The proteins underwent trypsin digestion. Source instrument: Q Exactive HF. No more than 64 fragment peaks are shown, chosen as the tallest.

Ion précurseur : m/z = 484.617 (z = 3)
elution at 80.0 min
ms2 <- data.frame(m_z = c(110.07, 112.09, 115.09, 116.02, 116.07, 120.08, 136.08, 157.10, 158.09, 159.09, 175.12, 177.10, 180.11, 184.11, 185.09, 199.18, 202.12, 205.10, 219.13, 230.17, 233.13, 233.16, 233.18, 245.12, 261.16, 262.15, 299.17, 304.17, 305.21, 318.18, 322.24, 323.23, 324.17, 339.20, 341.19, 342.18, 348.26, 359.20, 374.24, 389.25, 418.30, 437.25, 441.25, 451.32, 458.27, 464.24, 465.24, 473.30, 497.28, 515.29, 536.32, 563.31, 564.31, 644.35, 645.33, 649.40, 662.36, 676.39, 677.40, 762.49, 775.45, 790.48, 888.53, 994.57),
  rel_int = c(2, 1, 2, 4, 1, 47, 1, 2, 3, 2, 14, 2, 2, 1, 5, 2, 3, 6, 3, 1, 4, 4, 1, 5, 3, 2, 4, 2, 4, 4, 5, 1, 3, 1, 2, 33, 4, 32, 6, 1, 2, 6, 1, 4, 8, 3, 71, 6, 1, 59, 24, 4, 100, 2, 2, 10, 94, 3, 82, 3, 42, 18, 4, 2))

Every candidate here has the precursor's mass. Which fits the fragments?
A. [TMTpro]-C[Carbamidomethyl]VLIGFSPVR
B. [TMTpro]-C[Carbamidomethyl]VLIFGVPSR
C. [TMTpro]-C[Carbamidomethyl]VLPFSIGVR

Answer: B
b and y ions matched to peaks: 10 for A, 14 for B and 6 for C.

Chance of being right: 99%
Fragment assignments:
* 112.09 = imm R-NH3
* 120.08 = imm F
* 157.10 = int(GV)
* 158.09 = y1-NH3
* 175.12 = y1
* 177.10 = int(FG-CO)
* 180.11 = y3^2
* 185.09 = int(PS)
* 205.10 = int(FG)
* 233.16 = int(IF-CO)
* 245.12 = y2-NH3
* 261.16 = int(IF)
* 262.15 = y2
* 304.17 = int(FGV)
* 305.21 = whole tag
* 318.18 = int(IFG)
* 341.19 = y3-H2O
* 342.18 = y3-NH3
* 359.20 = y3
* 437.25 = a1
* 441.25 = y4-NH3
* 458.27 = y4
* 465.24 = b1
* 497.28 = y5-H2O
* 515.29 = y5
* 536.32 = a2
* 564.31 = b2
* 644.35 = y6-H2O
* 645.33 = y6-NH3
* 649.40 = a3
* 662.36 = y6
* 677.40 = b3
* 762.49 = a4
* 775.45 = y7
* 790.48 = b4
* 888.53 = y8
* 994.57 = b6